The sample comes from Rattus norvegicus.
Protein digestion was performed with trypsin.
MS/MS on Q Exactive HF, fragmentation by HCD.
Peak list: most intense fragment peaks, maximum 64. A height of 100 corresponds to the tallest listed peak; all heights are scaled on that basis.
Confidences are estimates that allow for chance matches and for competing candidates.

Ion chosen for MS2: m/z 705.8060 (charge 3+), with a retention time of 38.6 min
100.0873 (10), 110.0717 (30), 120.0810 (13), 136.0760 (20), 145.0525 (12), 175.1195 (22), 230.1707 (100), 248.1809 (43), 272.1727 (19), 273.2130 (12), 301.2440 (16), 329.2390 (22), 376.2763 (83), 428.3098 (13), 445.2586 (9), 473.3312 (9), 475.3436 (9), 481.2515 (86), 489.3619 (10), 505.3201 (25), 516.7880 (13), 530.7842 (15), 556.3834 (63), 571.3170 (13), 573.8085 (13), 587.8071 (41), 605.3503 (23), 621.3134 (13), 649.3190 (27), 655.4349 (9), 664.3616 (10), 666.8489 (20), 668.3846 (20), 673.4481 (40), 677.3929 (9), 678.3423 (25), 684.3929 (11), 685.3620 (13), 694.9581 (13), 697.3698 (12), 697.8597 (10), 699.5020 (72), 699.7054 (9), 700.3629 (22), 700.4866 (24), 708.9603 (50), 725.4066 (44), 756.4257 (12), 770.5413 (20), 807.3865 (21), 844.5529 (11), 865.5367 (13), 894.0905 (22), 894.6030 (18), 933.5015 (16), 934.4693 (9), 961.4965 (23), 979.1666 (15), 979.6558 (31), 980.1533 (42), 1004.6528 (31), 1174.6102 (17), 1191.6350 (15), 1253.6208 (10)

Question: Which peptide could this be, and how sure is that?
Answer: {"[+229.1629]-VVQVVK[+229.1629]PHAPLIK[+229.1629]": 0.99}

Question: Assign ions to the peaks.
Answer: 110.0717 [immonium H] | 230.1707 [whole tag] | 301.2440 [a1] | 329.2390 [b1] | 376.2763 [y1] | 428.3098 [b2] | 489.3619 [y2] | 556.3834 [b6^2] | 655.4349 [b4] | 673.4481 [b8^2] | 699.5020 [y4] | 708.9603 [b9^2] | 770.5413 [y5] | 844.5529 [y11^2] | 894.0905 [y12^2] | 1004.6528 [y7]

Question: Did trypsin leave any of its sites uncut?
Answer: Count: 0.

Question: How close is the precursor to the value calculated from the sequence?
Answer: Computed m/z 705.8043, giving +2.3 ppm error.

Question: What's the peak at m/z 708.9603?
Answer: m/z 708.9603 is due to b9^2, that is, the first 9 residues (VVQVVKPHA), charge 2+.